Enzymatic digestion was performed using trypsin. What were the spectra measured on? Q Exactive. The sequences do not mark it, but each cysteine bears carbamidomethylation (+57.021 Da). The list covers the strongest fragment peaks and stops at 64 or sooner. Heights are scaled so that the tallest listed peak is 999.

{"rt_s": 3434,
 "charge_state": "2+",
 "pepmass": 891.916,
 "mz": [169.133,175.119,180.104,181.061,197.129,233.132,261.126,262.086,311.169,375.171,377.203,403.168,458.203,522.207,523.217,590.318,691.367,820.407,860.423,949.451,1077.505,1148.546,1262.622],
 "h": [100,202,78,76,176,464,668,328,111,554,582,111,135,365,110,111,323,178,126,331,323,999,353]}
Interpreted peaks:
* 377.203 = y3
* 590.318 = y5
* 691.367 = y6
* 820.407 = y7
* 949.451 = y8
* 1077.505 = y9
* 1148.546 = y10
* 261.126 = b2
* 375.171 = b3
* 522.207 = b4
* 197.129 = b2-CH4SO
* 233.132 = a2
* 262.086 = NM[Oxidation] internal
Suggested sequence: M[Oxidation]LNM[Oxidation]IAQEETNVTEK - very high, 99%
Modified residues: oxidation on M1 and oxidation on M4
Theoretical neutral mass: 1781.8176 Da
From protein: ATP synthase subunit b (THAPSDRAFT_24864, B8CCH4)
Measured neutral mass: 1781.817 Da